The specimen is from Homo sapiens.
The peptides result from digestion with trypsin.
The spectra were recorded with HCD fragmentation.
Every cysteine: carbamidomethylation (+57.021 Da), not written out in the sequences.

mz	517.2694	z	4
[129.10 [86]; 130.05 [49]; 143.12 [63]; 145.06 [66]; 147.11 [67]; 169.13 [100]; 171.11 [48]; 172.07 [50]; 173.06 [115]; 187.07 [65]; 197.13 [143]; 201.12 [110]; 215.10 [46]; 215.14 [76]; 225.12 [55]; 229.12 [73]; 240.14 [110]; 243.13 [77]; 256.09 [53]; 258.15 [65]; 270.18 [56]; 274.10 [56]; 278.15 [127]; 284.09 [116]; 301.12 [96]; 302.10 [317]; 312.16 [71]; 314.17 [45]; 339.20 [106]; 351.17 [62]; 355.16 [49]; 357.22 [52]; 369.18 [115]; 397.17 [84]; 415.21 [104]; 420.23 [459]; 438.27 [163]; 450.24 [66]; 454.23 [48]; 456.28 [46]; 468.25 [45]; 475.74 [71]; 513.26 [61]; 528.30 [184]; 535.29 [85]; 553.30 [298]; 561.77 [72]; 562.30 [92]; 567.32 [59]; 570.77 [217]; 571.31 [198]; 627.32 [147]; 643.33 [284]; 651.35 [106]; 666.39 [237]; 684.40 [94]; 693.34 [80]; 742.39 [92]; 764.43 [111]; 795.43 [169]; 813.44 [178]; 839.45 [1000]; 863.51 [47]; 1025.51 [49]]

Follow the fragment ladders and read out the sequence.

The uncharged mass of the precursor at m/z 517.2694 (4+) is 2065.048 Da.

y series, reading in from the C-terminus, initial value water plus a proton (19.018):
y1 147.11: +128.09 = K
y2 278.15: +131.04 = M
y3 415.21: +137.06 = H
y4 528.30: +113.09 = L/I
y5 643.33: +115.03 = D
y6 742.39: +99.06 = V
y7 839.45: +97.06 = P
y? 1025.51: +186.06 = a gap (could be W, or A + D, or E + G, in either order)
From: last y ion; to: whole peptide (MH+); difference: 1040.55 = a gap that this step does not resolve

b ions, from the N-terminus, starting at a proton (1.007):
b2 258.15: +257.14 = a gap (could be E + K, or R + T, in either order)
b3 357.22: +99.07 = V
b4 456.28: +99.06 = V
b5 571.31: +115.03 = D
b6 684.40: +113.09 = L/I
b7 813.44: +129.04 = E

Between the cleavages of b 813.44 and y 1025.51, by the precursor mass: 228.11 = a gap (could be D + L/I, or E + V, or M + P, in either order)

Partial sequence: [257.14 Da]VVDLE[228.11 Da][186.06 Da]PVDLHMK. Any L could be I.

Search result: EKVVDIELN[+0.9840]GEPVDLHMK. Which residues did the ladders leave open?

- EK: calculated 257.138, observed 257.14
- LN[+0.9840]: calculated 228.111, observed 228.11
- GE: calculated 186.064, observed 186.06
The peptide's calculated mass is 2065.040 Da.

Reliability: confident, 99%
Marked peaks: 129.10 y(1)-H2O; 145.06 internal N[+0.9840]G-CO; 147.11 y(1); 169.13 internal PV-CO; 173.06 internal N[+0.9840]G; 187.07 internal GE; 197.13 internal PV; 201.12 internal DI-CO; 215.10 internal VD; 215.14 internal IE-CO; 225.12 internal IE-H2O; 229.12 internal DI; 240.14 b(2)-H2O; 243.13 internal IE; 258.15 b(2); 278.15 y(2); 284.09 internal N[+0.9840]GE-H2O; 302.10 internal N[+0.9840]GE; 312.16 internal PVD; 314.17 internal VVD; 339.20 b(3)-H2O; 357.22 b(3); 415.21 y(3); 420.23 y(7)++; 438.27 b(4)-H2O; 456.28 b(4); 475.74 y(8)-H2O++; 513.26 y(9)++; 528.30 y(4); 553.30 b(5)-H2O; 561.77 y(10)-H2O++; 562.30 internal PVDLH; 570.77 y(10)++; 571.31 b(5); 627.32 y(11)++; 643.33 y(5); 666.39 b(6)-H2O; 684.40 b(6); 693.34 internal PVDLHM; 742.39 y(6); 795.43 b(7)-H2O; 813.44 b(7); 839.45 y(7); 1025.51 y(9)